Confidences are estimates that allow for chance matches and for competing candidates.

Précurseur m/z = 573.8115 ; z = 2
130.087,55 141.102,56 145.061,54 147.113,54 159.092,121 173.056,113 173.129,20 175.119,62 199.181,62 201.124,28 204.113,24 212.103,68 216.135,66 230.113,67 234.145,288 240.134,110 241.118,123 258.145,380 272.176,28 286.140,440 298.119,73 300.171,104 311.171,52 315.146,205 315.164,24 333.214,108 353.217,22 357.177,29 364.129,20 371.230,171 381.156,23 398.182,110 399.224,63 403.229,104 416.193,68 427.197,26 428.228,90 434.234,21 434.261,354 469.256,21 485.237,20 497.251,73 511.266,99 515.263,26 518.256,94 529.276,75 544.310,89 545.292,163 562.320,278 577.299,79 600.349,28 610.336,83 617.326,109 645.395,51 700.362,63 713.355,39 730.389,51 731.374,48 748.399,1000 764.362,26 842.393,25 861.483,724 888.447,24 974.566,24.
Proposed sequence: N(deam)GILWQTVSK
Confidence: confident
Mods: deamidation on N1 | Chemical formula: C52H83N13O16 | Share of listed intensity explained: 77% | Protein's organism: Mus musculus | Measured neutral mass: 1145.608 Da | Order not fixed by the main ion series: N1-G2
Matched peaks: y1-NH3 at 130.087, a2 at 145.061, y1 at 147.113, W immonium at 159.092, b2 at 173.056, int. TV-CO at 173.129, int. TV at 201.124, int. QT-H2O at 212.103, y2-H2O at 216.135, int. QT at 230.113, y2 at 234.145, a3 at 258.145, int. LW-CO at 272.176, b3 at 286.140, int. LW at 300.171, int. WQ at 315.146, y3 at 333.214, a4 at 371.230, int. WQT-H2O at 398.182, b4 at 399.224, int. WQT at 416.193, int. LWQ at 428.228, y4 at 434.261, int. WQTV at 515.263, int. LWQT at 529.276, y5-H2O at 544.310, y5-NH3 at 545.292, y5 at 562.320, b6 at 713.355, y6-H2O at 730.389, y6-NH3 at 731.374, y6 at 748.399, y7 at 861.483, y8 at 974.566

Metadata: Taxonomy: Mus musculus. Recorded for this sample: material: soleus muscle fiber sarcoplasm, laser-microdissected; extract: tryptic digest. The enzyme used for digestion was trypsin. MS/MS acquired on Q Exactive.